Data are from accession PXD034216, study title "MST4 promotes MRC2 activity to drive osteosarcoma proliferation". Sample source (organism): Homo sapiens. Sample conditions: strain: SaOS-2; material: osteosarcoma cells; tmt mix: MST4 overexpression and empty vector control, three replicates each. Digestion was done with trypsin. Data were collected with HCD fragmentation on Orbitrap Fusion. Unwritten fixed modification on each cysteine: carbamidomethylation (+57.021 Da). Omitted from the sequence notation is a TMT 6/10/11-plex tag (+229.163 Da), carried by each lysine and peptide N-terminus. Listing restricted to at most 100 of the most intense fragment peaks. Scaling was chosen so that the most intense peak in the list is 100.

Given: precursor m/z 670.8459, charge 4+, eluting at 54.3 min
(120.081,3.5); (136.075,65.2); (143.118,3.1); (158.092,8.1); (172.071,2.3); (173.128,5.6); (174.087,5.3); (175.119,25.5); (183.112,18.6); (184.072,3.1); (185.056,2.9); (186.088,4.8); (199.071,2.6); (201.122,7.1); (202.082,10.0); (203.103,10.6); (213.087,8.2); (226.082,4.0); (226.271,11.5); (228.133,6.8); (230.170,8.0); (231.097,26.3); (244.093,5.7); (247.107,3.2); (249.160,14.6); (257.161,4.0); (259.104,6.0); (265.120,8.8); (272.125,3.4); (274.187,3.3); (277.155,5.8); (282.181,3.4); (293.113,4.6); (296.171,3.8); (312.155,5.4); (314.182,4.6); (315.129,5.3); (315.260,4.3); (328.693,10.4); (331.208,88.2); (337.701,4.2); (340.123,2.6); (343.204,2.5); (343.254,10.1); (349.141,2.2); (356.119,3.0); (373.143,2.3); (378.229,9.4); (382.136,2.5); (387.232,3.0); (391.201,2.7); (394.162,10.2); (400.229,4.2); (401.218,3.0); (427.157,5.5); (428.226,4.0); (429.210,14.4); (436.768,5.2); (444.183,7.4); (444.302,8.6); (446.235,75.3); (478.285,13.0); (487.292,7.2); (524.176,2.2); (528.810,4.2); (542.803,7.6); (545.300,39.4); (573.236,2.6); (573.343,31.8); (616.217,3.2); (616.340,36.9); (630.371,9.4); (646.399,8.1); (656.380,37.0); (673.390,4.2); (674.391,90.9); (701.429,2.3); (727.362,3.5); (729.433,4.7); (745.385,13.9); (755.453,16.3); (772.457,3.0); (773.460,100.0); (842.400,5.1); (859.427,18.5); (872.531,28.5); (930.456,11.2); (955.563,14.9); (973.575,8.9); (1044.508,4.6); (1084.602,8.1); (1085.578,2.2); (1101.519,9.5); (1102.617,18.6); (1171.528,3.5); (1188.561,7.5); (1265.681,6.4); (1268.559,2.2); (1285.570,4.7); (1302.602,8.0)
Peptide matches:
1. LTETVVTEYLNSGNANEAVN[Deamidated]GVR [99%]
PTMs: deamidation on N20 | Formula: C111[13C]4H187N30[15N]O42 | Monoisotopic mass: 2679.3554 Da | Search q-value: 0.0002 | Protein: Eukaryotic translation initiation factor 4 gamma 2 (EIF4G2, P78344) | Location: 547-569 | Measured neutral mass: 2679.354 Da
What each peak is: 136.075 is immonium Y, 158.092 is y1-NH3+, 172.071 is int(GN), 173.128 is int(TV-CO), 174.087 is int(NS-CO), 175.119 is y1+, 183.112 is int(TV-H2O), 184.072 is int(NS-H2O), 186.088 is int(NA), 201.122 is int(TV), 202.082 is int(NS), 203.103 is int(TE-CO), 213.087 is int(TE-H2O), 226.082 is int(NE-H2O), 228.133 is int(LN), 230.170 is intact tag, 231.097 is int(TE), 244.093 is int(NE), 249.160 is int(YL-CO), 257.161 is y2-NH3+, 259.104 is int(NSG), 265.120 is int(EY-CO), 272.125 is int(VN[Deamidated]G), 274.187 is y2+, 277.155 is int(YL), 293.113 is int(EY), 314.182 is y3-NH3+, 315.129 is int(ANE), 315.260 is a1+, 331.208 is y3+, 343.254 is b1+, 373.143 is int(NSGN), 394.162 is int(TEY), 428.226 is y4-H2O+, 429.210 is y4-NH3+, 444.302 is b2+, 446.235 is y4+, 545.300 is y5+, 573.343 is b3+, 616.340 is y6+, 646.399 is a4+, 656.380 is b4-H2O+, 674.391 is b4+, 745.385 is y7+, 755.453 is b5-H2O+, 773.460 is b5+, 842.400 is y8-NH3+, 859.427 is y8+, 872.531 is b6+, 930.456 is y9+, 955.563 is b7-H2O+, 973.575 is b7+, 1044.508 is y10+, 1084.602 is b8-H2O+, 1101.519 is y11+, 1102.617 is b8+, 1171.528 is y12-NH3+, 1188.561 is y12+, 1265.681 is b9+, 1285.570 is y13-NH3+, 1302.602 is y13+